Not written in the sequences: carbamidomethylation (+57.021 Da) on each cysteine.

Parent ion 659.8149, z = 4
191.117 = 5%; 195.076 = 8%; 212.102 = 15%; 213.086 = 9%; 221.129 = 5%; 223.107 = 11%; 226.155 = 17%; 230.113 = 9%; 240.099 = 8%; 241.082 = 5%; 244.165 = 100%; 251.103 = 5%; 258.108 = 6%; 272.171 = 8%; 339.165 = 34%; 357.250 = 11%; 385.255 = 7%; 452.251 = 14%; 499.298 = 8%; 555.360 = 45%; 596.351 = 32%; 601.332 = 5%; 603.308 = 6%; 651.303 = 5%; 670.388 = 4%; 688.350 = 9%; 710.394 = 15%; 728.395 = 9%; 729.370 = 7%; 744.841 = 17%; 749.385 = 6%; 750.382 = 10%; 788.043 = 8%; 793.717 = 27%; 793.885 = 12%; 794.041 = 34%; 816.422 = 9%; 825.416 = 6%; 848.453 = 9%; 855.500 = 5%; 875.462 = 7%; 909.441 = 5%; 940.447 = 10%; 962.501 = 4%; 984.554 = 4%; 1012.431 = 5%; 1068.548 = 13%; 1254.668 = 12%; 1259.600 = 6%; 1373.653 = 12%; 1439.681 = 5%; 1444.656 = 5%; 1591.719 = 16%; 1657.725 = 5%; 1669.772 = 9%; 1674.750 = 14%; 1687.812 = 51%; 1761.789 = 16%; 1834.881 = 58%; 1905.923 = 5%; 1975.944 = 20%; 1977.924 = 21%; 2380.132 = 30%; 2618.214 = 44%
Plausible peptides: {"KPSQLSSFSWDNCDEGKDPAVIR": "99%"}
Modified residues: only the fixed ones; Molecular formula: C113H174N32O39S; Calculated monoisotopic mass: 2635.2337 Da; Mass error: -1.2 ppm; Protein match: Ganglioside GM2 activator (GM2A, P17900); Protein's organism: Homo sapiens; Precursor neutral mass: 2635.230 Da; Residues the ladder does not order: K1-P2, S3-Q4, L5-S7, C13-D14, G16-K17, P19-R23
Peak annotations:
| m/z | ion |
|---|---|
| 221.13 | b4²⁺ |
| 226.16 | b2 |
| 555.36 | y5 |
| 670.39 | y6 |
| 710.39 | b7-H2O |
| 728.40 | b7 |
| 744.84 | y13²⁺ |
| 855.50 | y8 |
| 875.46 | b8 |
| 962.50 | b9 |
| 984.55 | y9 |
| 1259.60 | y11 |
| 1373.65 | y12 |
| 1657.73 | y14-NH3 |
| 1674.75 | y14 |
| 1761.79 | y15 |

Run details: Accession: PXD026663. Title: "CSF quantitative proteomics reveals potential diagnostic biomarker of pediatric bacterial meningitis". Sample species: Homo sapiens. CSF 50 ul, RapigestSF denaturation, DTT reduction, IAM alkylation, overnight trypsin digestion, desalting; nanoLC (EASY-nLC 1000) Q Exactive Plus, 120 min gradient, DDA HCD. Recorded for this sample: material: cerebrospinal fluid. Cleaved with trypsin. These are deconvoluted peaks, so an ion of higher charge, the precursor included, can appear at its 1+ m/z.